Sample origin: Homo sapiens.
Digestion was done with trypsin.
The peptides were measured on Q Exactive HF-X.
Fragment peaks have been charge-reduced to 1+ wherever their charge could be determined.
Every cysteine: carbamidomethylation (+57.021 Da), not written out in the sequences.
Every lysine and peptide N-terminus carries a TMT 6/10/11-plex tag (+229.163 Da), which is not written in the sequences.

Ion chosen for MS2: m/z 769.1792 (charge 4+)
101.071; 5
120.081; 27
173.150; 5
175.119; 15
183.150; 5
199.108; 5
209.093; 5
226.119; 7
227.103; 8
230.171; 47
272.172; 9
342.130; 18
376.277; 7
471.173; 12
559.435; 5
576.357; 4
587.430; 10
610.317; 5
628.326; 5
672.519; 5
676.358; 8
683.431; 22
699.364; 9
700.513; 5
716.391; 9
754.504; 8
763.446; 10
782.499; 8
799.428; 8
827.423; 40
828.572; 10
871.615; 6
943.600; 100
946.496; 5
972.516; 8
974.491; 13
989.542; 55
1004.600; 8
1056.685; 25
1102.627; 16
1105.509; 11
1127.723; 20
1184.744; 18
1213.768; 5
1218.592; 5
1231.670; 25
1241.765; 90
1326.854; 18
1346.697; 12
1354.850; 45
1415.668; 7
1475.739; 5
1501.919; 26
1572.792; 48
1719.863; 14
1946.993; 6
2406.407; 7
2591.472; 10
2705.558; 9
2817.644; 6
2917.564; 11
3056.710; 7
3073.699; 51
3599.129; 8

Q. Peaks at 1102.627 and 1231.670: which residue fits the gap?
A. The peaks are 129.043 apart, matching glutamate (E) with residue mass 129.043.

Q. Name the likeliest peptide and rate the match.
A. KLQDLAGGIFPEDEIPEKACR
Chance of being right: 99%

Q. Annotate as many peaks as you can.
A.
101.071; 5 immonium Q
120.081; 27 immonium F
173.150; 5 ?
175.119; 15 y1+
183.150; 5 ?
199.108; 5 int(PE-CO)
209.093; 5 int(PE-H2O)
226.119; 7 ?
227.103; 8 int(PE)
230.171; 47 whole tag
272.172; 9 ?
342.130; 18 int(PED)
376.277; 7 ?
471.173; 12 int(PEDE)
559.435; 5 a1+
576.357; 4 ?
587.430; 10 b1+
610.317; 5 ?
628.326; 5 ?
672.519; 5 a2+
676.358; 8 ?
683.431; 22 ?
699.364; 9 ?
700.513; 5 b2+
716.391; 9 ?
754.504; 8 ?
763.446; 10 y4+
782.499; 8 ?
799.428; 8 ?
827.423; 40 ?
828.572; 10 b3+
871.615; 6 ?
943.600; 100 b4+
946.496; 5 ?
972.516; 8 y6-NH3+
974.491; 13 ?
989.542; 55 y6+
1004.600; 8 ?
1056.685; 25 b5+
1102.627; 16 y7+
1105.509; 11 ?
1127.723; 20 b6+
1184.744; 18 b7+
1213.768; 5 a8+
1218.592; 5 ?
1231.670; 25 y8+
1241.765; 90 b8+
1326.854; 18 a9+
1346.697; 12 y9+
1354.850; 45 b9+
1415.668; 7 ?
1475.739; 5 y10+
1501.919; 26 b10+
1572.792; 48 y11+
1719.863; 14 y12+
1946.993; 6 y15+
2406.407; 7 ?
2591.472; 10 ?
2705.558; 9 ?
2817.644; 6 ?
2917.564; 11 ?
3056.710; 7 ?
3073.699; 51 precursor+
3599.129; 8 ?

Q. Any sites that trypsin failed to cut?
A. The peptide has 2, after K1 and K18.